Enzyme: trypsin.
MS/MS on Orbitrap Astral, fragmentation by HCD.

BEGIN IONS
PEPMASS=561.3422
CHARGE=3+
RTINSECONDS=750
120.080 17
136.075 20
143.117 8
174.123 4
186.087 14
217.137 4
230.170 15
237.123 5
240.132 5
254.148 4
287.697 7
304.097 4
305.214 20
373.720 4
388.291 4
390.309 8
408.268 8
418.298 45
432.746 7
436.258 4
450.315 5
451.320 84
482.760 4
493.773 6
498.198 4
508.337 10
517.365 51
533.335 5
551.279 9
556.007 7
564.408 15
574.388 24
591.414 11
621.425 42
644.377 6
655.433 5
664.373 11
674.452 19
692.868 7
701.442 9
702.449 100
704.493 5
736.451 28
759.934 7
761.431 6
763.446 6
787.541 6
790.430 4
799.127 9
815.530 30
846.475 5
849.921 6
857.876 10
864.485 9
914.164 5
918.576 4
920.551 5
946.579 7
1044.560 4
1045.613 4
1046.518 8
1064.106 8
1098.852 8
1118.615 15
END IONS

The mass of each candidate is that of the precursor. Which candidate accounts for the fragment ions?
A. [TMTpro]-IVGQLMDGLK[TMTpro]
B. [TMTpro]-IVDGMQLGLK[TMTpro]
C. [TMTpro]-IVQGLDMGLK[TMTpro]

Option A, [TMTpro]-IVGQLMDGLK[TMTpro].

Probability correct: 0.99
Fragment ions: 186.087: int. GQ, 304.097: int. MDG, 305.214: cleaved tag, 418.298: b_1, 451.320: y_1, 517.365: b_2, 564.408: y_2, 574.388: b_3, 621.425: y_3, 674.452: a_4, 702.449: b_4, 736.451: y_4, 787.541: a_5, 815.530: b_5, 918.576: a_6, 946.579: b_6, 1118.615: b_8